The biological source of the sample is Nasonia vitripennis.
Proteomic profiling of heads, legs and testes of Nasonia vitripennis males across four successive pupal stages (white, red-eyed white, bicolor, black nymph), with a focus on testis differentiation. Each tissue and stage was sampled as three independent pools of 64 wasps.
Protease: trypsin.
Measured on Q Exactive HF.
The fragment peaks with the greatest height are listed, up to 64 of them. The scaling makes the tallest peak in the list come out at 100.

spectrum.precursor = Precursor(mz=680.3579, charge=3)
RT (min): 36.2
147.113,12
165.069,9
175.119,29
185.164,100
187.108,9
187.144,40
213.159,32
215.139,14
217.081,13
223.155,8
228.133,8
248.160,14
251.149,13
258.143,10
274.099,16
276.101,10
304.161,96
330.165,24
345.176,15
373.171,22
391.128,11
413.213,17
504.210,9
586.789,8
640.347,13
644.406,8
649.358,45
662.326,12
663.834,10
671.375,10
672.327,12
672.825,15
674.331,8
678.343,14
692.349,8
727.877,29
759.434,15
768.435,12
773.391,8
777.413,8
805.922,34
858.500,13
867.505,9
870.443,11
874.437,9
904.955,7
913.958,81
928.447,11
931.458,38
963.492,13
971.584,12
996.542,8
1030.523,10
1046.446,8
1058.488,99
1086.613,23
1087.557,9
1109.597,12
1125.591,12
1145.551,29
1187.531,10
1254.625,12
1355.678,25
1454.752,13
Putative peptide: LVSEGVVTEEEVKQVHEK (prob. 99%)
Modified residues: none
Elemental formula: C88H147N23O32
Calculated monoisotopic mass: 2038.0582 Da
Precursor mass error: -3.1 ppm
Matched intensity: 40%
Bond coverage: 14 of 17
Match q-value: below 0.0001
Order taken from the database: K13-V15, H16-E17
Peaks accounted for: y(1) = 147.11, a(2) = 185.16, b(2) = 213.16, y(2)-H2O = 258.14, int. VTE = 330.17, int. VSEG = 373.17, y(3) = 413.21, y(11)++ = 678.34, y(12)++ = 727.88, y(6) = 768.44, y(13)++ = 777.41, y(14)++ = 805.92, y(7) = 867.51, y(15)++ = 870.44, y(16)-H2O++ = 904.96, y(16)++ = 913.96, y(17)++ = 963.49, y(8) = 996.54, y(9) = 1125.59, y(10) = 1254.63, y(11) = 1355.68, y(12) = 1454.75